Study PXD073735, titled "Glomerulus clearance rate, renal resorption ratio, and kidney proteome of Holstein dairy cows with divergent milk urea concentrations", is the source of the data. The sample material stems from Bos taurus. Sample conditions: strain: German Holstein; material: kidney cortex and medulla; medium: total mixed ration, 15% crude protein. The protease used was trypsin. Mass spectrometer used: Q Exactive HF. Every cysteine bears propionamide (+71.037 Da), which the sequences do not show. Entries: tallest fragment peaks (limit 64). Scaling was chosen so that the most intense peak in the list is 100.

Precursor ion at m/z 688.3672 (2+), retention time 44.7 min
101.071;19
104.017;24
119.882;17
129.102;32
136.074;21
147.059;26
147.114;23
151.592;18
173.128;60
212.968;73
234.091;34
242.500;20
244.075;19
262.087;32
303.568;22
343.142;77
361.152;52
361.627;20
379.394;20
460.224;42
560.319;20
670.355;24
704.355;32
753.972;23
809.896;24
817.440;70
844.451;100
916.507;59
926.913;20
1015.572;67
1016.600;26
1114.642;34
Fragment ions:
y(1) +K 147.114
y(6) 704.355
y(7) +I 817.440
y(8) +V 916.507
y(9) +V 1015.572
y(10) +V 1114.642
b(2) +CS 262.087
b(3) +V 361.152
b(4) +V 460.224
y(1)-H2O 129.102
b(2)-H2O 244.075
b(3)-H2O 343.142
a(1) 147.059
a(2) 234.091
imm. Q 101.071
Top candidate: CSVVVINSQLDK, 0.99
Modifications: only the fixed ones
Theoretical neutral mass: 1374.7177 Da
Precursor mass error: +1.6 ppm
Bonds covered: 6 of 11
Termini: one end was not made by the enzyme